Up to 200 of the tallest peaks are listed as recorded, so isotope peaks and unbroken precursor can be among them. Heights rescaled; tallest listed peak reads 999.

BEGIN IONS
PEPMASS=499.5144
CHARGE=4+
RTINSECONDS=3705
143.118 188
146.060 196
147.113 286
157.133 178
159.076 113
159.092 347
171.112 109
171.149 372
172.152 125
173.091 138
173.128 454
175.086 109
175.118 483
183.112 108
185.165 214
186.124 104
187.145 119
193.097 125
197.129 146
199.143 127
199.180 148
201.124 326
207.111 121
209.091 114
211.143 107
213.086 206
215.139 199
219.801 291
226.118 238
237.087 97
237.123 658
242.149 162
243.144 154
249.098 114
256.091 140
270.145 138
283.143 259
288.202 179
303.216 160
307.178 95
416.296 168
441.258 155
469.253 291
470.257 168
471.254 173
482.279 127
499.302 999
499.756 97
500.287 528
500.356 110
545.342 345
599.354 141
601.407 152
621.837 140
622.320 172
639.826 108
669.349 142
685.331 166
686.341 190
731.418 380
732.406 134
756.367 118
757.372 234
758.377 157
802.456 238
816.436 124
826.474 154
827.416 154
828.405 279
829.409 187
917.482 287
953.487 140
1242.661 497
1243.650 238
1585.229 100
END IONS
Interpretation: VTYFNKPDIDAWELRK
Reliability: 0.99
Explained intensity: 25% | Bonds covered: 10 of 15 | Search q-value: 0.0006 | Protein's organism: Homo sapiens | Residues whose order the peaks leave open: V1-T2, F4-K6, P7-I9
Fragment assignments: 147.113: y(1), 159.092: imm. W, 173.128: a(2), 183.112: b(2)-H2O, 201.124: b(2), 303.216: y(2), 416.296: y(3), 545.342: y(4), 621.837: y(10) 2+, 731.418: y(5), 802.456: y(6), 816.436: y(13) 2+, 917.482: y(7), 1242.661: y(10)

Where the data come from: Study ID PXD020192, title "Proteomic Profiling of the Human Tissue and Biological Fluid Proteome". Organism of origin: Homo sapiens. Recorded for this sample: material: medulla oblongata; clinical group: normal. The protease used was trypsin. Mass spectrometer: Q Exactive HF. Fragmentation method: HCD.